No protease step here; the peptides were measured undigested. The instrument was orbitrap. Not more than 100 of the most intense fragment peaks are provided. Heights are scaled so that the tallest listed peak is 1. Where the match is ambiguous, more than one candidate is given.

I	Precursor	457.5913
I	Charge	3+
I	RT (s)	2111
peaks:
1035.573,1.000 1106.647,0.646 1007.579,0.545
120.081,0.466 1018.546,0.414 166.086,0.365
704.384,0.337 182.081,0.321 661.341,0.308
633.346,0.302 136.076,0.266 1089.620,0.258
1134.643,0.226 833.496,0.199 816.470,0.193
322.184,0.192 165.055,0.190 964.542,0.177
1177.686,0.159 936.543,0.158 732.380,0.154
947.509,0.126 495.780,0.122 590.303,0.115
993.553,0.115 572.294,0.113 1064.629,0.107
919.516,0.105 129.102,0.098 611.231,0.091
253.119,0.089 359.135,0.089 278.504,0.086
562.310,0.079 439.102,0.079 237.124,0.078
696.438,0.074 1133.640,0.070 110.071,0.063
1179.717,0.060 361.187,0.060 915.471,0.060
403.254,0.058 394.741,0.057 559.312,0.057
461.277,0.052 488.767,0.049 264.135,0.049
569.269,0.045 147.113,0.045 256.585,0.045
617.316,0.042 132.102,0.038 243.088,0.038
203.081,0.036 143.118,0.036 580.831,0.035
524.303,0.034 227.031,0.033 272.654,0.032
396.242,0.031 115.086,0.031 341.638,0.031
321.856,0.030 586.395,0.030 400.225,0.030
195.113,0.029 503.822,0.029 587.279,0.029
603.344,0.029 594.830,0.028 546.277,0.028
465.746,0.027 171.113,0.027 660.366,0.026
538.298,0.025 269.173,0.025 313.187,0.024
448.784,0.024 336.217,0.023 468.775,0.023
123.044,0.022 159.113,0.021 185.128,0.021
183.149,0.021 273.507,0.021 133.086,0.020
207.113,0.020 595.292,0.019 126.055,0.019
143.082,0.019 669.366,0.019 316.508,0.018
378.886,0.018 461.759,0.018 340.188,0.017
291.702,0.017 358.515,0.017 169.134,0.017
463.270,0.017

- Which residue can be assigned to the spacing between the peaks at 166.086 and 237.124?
  The observed gap, 71.038, agrees with the residue mass of alanine (A), 71.037.

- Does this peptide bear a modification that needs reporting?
  The answer is no.

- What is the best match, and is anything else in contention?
  RRLRNHMAVAF - confident, 99%

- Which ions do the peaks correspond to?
  110.071 imm(H), 120.081 imm(F), 166.086 y1, 237.124 y2, 291.702 b4^2, 559.312 b9-NH3^2, 594.830 b10-NH3^2, 603.344 b10^2, 696.438 b5, 816.470 b6-NH3, 833.496 b6, 936.543 a7, 947.509 b7-NH3, 964.542 b7, 1007.579 a8, 1018.546 b8-NH3, 1035.573 b8, 1106.647 a9, 1134.643 b9

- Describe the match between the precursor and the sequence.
  The deviation from the calculated m/z of 457.5911 is +0.5 ppm.